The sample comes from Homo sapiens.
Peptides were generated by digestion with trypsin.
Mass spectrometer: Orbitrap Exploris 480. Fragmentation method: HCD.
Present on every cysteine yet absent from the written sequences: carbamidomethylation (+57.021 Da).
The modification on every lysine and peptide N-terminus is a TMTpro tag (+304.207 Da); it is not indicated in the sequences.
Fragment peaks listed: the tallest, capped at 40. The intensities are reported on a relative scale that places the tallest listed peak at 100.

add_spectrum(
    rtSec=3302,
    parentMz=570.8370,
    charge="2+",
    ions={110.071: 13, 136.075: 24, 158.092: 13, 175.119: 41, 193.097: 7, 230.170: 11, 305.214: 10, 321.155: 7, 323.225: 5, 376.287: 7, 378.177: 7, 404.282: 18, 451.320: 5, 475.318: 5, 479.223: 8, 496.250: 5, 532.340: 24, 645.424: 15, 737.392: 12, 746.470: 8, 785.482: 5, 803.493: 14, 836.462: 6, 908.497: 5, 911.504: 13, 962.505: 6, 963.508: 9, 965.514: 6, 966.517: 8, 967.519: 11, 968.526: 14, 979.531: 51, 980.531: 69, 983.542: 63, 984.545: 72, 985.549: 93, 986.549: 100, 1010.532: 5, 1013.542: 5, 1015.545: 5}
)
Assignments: {"136.075": "immonium Y", "158.092": "y1-17", "175.119": "y1", "305.214": "whole tag", "321.155": "y2-17", "376.287": "a1", "378.177": "y3-17", "404.282": "b1", "479.223": "y4-17", "496.250": "y4", "532.340": "b2", "645.424": "b3", "737.392": "y6", "746.470": "b4", "785.482": "b5-18", "803.493": "b5"}
Proposed peptide: VQLTGYR (confidence 99%)
Calculated monoisotopic mass: 1139.6623 Da | Precursor error: -2.5 ppm | Share of listed intensity explained: 27% | Backbone bonds with an ion: 6 of 6 | Observed mass: 1139.659 Da | Specificity: one end was not made by the enzyme | Order taken from the database: none